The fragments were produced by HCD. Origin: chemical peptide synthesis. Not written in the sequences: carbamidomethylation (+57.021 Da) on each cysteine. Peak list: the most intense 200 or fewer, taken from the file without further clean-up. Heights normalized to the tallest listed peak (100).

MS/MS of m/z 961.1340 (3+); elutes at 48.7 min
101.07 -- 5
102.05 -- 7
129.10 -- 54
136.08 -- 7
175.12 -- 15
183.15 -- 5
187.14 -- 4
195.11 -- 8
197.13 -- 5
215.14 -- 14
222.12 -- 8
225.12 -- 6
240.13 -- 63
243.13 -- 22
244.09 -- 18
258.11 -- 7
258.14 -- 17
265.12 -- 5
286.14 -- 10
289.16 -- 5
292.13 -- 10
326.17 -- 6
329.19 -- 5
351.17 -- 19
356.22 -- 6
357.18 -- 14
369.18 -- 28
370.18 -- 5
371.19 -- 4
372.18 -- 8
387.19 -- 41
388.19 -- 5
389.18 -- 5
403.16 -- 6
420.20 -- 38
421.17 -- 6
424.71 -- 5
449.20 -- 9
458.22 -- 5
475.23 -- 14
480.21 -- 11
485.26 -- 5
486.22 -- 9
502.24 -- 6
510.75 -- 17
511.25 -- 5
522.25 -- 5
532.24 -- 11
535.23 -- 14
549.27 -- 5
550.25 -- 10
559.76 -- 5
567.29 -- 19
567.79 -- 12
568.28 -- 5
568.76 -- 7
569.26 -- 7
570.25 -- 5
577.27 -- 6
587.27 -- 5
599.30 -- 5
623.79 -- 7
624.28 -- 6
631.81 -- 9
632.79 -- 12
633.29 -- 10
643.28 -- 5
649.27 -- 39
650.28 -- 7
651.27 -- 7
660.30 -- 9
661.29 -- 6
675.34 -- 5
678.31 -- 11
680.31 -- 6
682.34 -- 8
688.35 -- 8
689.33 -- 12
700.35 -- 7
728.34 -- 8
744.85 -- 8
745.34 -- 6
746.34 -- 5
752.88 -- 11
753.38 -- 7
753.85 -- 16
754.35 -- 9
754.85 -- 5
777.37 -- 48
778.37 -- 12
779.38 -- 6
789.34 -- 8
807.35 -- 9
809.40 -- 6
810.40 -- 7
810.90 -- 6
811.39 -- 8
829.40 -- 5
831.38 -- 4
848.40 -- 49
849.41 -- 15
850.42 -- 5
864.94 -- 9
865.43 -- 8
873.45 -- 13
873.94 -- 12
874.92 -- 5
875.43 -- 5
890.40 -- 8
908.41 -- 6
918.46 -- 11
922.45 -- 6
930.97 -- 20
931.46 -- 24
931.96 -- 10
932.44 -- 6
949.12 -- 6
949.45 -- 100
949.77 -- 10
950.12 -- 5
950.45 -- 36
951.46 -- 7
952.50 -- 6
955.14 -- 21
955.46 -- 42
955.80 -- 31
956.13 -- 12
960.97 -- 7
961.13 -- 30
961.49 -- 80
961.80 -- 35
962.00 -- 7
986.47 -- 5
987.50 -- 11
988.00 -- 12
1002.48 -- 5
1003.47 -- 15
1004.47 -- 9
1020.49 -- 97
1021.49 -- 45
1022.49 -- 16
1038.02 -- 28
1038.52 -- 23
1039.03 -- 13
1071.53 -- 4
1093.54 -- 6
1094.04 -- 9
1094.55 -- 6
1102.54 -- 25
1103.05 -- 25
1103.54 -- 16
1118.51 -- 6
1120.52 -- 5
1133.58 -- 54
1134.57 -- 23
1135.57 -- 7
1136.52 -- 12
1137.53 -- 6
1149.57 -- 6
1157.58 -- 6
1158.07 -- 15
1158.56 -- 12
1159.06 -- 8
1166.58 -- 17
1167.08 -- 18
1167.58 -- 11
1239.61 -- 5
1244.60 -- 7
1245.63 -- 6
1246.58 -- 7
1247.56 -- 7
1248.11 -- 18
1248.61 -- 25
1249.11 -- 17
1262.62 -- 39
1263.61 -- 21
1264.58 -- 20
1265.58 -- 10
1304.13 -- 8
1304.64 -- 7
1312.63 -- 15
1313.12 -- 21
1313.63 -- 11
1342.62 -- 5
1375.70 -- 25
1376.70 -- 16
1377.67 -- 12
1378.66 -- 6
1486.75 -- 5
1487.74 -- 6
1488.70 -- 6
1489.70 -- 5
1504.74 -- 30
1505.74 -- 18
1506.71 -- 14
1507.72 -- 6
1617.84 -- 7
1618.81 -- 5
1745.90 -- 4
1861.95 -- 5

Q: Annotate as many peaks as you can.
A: 175.12 = y1 +R, 289.16 = y2 +N, 420.20 = y3 +M, 535.23 = y4 +D, 649.27 = y5 +N, 777.37 = y6 +K, 389.18 = y6++, 848.40 = y7 +A, 424.71 = y7++, 949.45 = y8 +T, 475.23 = y8++, 1020.49 = y9 +A, 510.75 = y9++, 1133.58 = y10 +L, 567.29 = y10++, 1262.62 = y11 +E, 631.81 = y11++, 1375.70 = y12 +L, 688.35 = y12++, 1504.74 = y13 +E, 752.88 = y13++, 1617.84 = y14 +I, 1745.90 = y15 +Q, 873.45 = y15++, 930.97 = y16++ +D, 987.50 = y17++ +I, 1038.02 = y18++ +T, 1102.54 = y19++ +E, 1166.58 = y20++ +Q, 1248.11 = y21++ +Y, 1312.63 = y22++ +E, 875.43 = y22+++, 258.14 = b2 +EK, 387.19 = b3 +E, 550.25 = b4 +Y, 678.31 = b5 +Q, 807.35 = b6 +E, 908.41 = b7 +T, 1136.52 = b9 +ID, 568.76 = b9++, 1264.58 = b10 +Q, 632.79 = b10++, 1377.67 = b11 +I, 689.33 = b11++, 1506.71 = b12 +E, 753.85 = b12++, 810.40 = b13++ +L, 874.92 = b14++ +E, 1861.95 = b15 +L, 831.38 = y7-NH3, 932.44 = y8-NH3, 1002.48 = y9-H2O, 1244.60 = y11-H2O, 1486.75 = y13-H2O, 1487.74 = y13-NH3, 864.94 = y15-NH3++, 1093.54 = y19-H2O++, 1094.04 = y19-NH3++, 1157.58 = y20-H2O++, 1158.07 = y20-NH3++, 1239.61 = y21-NH3++, 1304.13 = y22-NH3++, 240.13 = b2-H2O, 369.18 = b3-H2O, 532.24 = b4-H2O, 660.30 = b5-H2O, 789.34 = b6-H2O, 890.40 = b7-H2O, 1003.47 = b8-H2O, 502.24 = b8-H2O++, 1118.51 = b9-H2O, 559.76 = b9-H2O++, 1246.58 = b10-H2O, 1247.56 = b10-NH3, 623.79 = b10-H2O++, 680.31 = b11-H2O++, 1488.70 = b12-H2O, 744.85 = b12-H2O++, 922.45 = b15-H2O++, 102.05 = a1, 955.14 = precursor-H2O+++, 955.46 = precursor-NH3+++, 961.13 = precursor+++, 187.14 = internal TI-CO, 197.13 = internal TI-H2O, 215.14 = internal TI, 225.12 = internal IE-H2O, 243.13 = internal IE, 244.09 = internal DQ, 258.11 = internal QE, 292.13 = internal YQ, 356.22 = internal IEL, 357.18 = internal IDQ, 371.19 = internal QIE, 372.18 = internal ELE, 403.16 = internal EYQ-H2O, 421.17 = internal EYQ, 458.22 = internal TIDQ, 485.26 = internal IELE, 486.22 = internal DQIE, 549.27 = internal KEYQ, 101.07 = immonium Q, 136.08 = immonium Y, 370.18 = b3-H2O isotope, 388.19 = b3 isotope, 511.25 = y9++ isotope, 567.79 = y10++ isotope, 624.28 = b10-H2O++ isotope, 650.28 = y5 isotope, 661.29 = b5-H2O isotope, 753.38 = y13++ isotope, 754.35 = b12++ isotope, 754.85 = b12++ 2nd isotope, 778.37 = y6 isotope, 779.38 = y6 2nd isotope, 810.90 = b13++ isotope, 849.41 = y7 isotope, 850.42 = y7 2nd isotope, 931.46 = y16++ isotope, 931.96 = y16++ 2nd isotope, 950.45 = y8 isotope, 951.46 = y8 2nd isotope, 955.80 = precursor-NH3+++ isotope, 956.13 = precursor-NH3+++ 2nd isotope, 988.00 = y17++ isotope, 1004.47 = b8-H2O isotope, 1021.49 = y9 isotope, 1022.49 = y9 2nd isotope, 1038.52 = y18++ isotope, 1039.03 = y18++ 2nd isotope, 1094.55 = y19-NH3++ isotope, 1103.05 = y19++ isotope, 1103.54 = y19++ 2nd isotope, 1134.57 = y10 isotope, 1135.57 = y10 2nd isotope, 1137.53 = b9 isotope, 1167.08 = y20++ isotope, 1167.58 = y20++ 2nd isotope, 1248.61 = y21++ isotope, 1249.11 = y21++ 2nd isotope, 1263.61 = y11 isotope, 1265.58 = b10 isotope, 1304.64 = y22-NH3++ isotope, 1376.70 = y12 isotope, 1489.70 = b12-H2O isotope, 1505.74 = y13 isotope, 1507.72 = b12 isotope

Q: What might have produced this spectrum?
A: EKEYQETIDQIELELATAKNDMNR
Match probability: 0.99
Not ruled out: -